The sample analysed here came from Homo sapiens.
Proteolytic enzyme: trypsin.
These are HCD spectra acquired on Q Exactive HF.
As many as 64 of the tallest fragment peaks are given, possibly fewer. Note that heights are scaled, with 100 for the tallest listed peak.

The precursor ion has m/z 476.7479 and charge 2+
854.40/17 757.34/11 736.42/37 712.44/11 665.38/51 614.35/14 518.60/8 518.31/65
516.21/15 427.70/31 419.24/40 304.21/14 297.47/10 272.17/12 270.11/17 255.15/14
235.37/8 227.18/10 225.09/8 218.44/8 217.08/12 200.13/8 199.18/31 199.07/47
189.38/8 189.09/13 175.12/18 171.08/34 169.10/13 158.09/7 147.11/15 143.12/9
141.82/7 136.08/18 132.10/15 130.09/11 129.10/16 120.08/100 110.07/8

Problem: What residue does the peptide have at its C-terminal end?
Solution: The residue is arginine (R).

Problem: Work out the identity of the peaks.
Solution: y1 175.12; y2 272.17; y3 419.24; y4 518.31; y5 665.38; y6 736.42; b2 217.08; y1-NH3 158.09; y2-NH3 255.15; b2-H2O 199.07; b3-H2O 270.11; a2 189.09; imm. F 120.08

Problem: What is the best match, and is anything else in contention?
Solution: DTAFVFPR, probability 99%

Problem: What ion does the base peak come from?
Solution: That's imm. F at m/z 120.08, in other words the immonium ion of phenylalanine.

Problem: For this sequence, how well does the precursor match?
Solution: Using the theoretical m/z of 476.7480, one obtains an error of -0.2 ppm.